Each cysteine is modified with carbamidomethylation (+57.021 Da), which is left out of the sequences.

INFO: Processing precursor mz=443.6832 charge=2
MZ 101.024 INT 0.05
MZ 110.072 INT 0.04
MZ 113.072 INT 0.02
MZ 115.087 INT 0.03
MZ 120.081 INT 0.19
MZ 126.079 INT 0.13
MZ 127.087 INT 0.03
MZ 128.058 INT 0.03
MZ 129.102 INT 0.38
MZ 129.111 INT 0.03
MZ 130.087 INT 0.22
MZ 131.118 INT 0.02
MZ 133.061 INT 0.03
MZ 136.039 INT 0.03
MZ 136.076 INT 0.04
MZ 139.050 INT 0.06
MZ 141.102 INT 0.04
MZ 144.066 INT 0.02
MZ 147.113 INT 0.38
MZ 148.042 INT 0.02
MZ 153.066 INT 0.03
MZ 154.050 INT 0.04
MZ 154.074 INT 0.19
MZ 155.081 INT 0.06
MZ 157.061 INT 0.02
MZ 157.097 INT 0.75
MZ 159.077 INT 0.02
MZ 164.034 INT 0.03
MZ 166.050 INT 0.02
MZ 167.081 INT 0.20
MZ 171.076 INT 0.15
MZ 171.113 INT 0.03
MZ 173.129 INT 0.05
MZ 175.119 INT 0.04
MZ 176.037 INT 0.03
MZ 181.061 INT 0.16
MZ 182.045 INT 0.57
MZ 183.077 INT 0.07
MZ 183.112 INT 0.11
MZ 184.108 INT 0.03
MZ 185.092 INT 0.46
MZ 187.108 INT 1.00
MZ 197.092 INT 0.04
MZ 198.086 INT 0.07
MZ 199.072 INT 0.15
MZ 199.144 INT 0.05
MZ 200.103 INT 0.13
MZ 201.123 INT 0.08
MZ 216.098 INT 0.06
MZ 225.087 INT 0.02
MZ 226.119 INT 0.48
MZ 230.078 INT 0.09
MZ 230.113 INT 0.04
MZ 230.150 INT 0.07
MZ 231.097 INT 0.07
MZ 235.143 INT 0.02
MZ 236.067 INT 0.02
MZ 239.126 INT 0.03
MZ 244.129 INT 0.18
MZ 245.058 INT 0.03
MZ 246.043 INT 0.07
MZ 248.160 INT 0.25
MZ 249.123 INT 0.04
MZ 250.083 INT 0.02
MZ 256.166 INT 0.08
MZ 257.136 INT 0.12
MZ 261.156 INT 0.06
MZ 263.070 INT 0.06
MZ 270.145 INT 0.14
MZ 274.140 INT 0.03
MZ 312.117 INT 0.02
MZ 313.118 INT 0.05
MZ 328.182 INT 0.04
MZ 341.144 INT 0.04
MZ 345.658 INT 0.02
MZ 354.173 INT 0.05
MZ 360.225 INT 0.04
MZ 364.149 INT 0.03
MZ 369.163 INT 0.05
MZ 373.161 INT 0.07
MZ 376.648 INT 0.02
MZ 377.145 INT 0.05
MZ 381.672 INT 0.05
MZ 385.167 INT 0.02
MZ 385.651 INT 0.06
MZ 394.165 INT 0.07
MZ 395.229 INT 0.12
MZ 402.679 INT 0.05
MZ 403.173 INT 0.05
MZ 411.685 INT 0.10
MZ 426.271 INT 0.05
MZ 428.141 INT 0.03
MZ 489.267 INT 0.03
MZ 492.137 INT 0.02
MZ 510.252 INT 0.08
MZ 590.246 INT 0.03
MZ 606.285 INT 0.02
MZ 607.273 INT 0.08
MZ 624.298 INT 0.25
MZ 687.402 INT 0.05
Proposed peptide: DM(ox)NDFTK
Certainty: 99%
Calculated mass: 885.3538 Da | Precursor mass error: -2.2 ppm | Intensity explained: 24% | Stretches of unproven order: D1-M2
Fragment annotation:
| m/z | ion |
|---|---|
| 120.081 | Imm-F |
| 129.102 | y1-H2O |
| 130.087 | y1-NH3 |
| 147.113 | y1 |
| 199.072 | b2-CH4SO |
| 230.150 | y2-H2O |
| 245.058 | b2-H2O |
| 248.160 | y2 |
| 263.070 | b2 |
| 395.229 | y3 |
| 411.685 | prec-CH4SO++ |
| 428.141 | b4-CH4SO |
| 492.137 | b4 |
| 510.252 | y4 |
| 606.285 | y5-H2O |
| 607.273 | y5-NH3 |
| 624.298 | y5 |

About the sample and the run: Proteins were digested with trypsin. How were the spectra acquired? On Q Exactive HF, using HCD.